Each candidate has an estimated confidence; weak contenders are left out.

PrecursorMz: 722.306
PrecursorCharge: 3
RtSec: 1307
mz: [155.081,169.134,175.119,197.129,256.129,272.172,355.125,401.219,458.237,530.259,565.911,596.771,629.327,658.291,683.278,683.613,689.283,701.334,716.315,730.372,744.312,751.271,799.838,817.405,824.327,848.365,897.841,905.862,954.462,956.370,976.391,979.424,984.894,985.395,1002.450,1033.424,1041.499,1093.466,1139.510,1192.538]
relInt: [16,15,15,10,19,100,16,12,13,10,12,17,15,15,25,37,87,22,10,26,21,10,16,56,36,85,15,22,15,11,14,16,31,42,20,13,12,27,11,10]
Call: VPGTYC[Carbamidomethyl]GDNC[Carbamidomethyl]SHSTVEEPR
How sure: 99%
Modifications: carbamidomethylation on C6 and carbamidomethylation on C10 | Calculated mass: 2163.8950 Da | Share of listed intensity explained: 63% | Bonds covered: 16 of 18 | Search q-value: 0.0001 | Protein match: HMG box transcription factor BBX (Bbx, Q8VBW5) | Position in protein: 832-850 | Measured neutral mass: 2163.896 Da | Stretches of unproven order: G7-D8, N9-C10
What each peak is:
155.081	internal-PG
169.134	a2
175.119	y1
197.129	b2
256.129	internal-PGT
272.172	y2
401.219	y3
530.259	y4
629.327	y5
658.291	y11++
689.283	y18+++
730.372	y6
744.312	y13++
817.405	y7
824.327	y14++
905.862	y15++
954.462	y8
956.370	y16++
976.391	y17-NH3++
984.894	y17++
985.395	y17++ isotope
1033.424	y18++
1041.499	y9

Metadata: The specimen is from Mus musculus. Streptavidin bead pull-down of biotinylated proteins from TurboID-MFN2 expressing cells; LC-MS/MS on Q Exactive. Experimental condition: strain: B16F10; material: cells; genotype: stable expression of TurboID-MFN2; extract: streptavidin pull-down of biotinylated proteins. The sample was digested using trypsin. The instrument in this experiment was Q Exactive; ions were fragmented by HCD.